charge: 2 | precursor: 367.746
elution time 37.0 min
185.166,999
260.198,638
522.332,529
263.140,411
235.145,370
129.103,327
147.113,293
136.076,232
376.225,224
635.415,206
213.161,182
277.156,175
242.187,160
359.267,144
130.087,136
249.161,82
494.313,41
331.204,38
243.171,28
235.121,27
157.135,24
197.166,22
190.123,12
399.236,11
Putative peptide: VLYVLK
Confidence: 99%
Also possible: none
Mods: none; Matched intensity: 97%; Species: Homo sapiens; Residues whose order the peaks leave open: none
Explained peaks: 185.166 a2+; 260.198 y2+; 522.332 y4+; 263.140 internal YV; 235.145 internal YV-CO; 129.103 y1-H2O+; 147.113 y1+; 136.076 imm(Y); 376.225 b3+; 635.415 y5+; 213.161 b2+; 277.156 internal LY; 242.187 y2-H2O+; 359.267 y3+; 130.087 y1-NH3+; 249.161 internal LY-CO; 243.171 y2-NH3+

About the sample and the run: Taxonomy: Homo sapiens. The proteins were cleaved with trypsin. Precursors were fragmented using HCD.